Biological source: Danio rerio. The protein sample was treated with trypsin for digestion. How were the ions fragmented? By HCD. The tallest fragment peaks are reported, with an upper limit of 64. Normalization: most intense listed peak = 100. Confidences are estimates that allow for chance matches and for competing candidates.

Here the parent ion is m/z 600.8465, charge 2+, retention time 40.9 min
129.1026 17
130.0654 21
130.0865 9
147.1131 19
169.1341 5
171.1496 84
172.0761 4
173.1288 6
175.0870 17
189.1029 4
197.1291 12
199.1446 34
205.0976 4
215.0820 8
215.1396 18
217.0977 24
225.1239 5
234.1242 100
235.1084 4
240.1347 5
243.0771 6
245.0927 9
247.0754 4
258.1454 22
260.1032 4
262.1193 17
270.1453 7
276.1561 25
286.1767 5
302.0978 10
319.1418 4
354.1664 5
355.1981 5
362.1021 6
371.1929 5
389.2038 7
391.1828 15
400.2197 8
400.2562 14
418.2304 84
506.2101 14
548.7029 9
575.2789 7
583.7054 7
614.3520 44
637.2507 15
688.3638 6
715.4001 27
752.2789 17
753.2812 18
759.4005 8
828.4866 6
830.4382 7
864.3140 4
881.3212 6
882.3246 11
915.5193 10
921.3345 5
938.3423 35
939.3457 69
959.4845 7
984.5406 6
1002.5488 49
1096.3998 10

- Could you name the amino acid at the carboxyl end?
  Lysine (K).

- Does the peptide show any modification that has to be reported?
  No, there is none to report.

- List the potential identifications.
  VVSSLTPVPSSK
Assignment confidence: 99%

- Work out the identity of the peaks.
  a2 171.1496, y4 418.2304, y10 1002.5488, y6 614.3520, b2 199.1446, y7 715.4001, y1 147.1131, y1-18 129.1026, y9 915.5193, y1-17 130.0865, y4-18 400.2197, int(SSLT) 389.2038, y8 828.4866, y10-18 984.5406, int(VPSS) 371.1929, b3 286.1767, b4-18 355.1981
Another precursor seems to contribute: NFGEDMDDEK (2+, m/z 600.23): b2 262.1193, y2 276.1561, b3 319.1418, y3 391.1828, y4 506.2101, y5 637.2507, y6 752.2789, y7 881.3212, y8 938.3423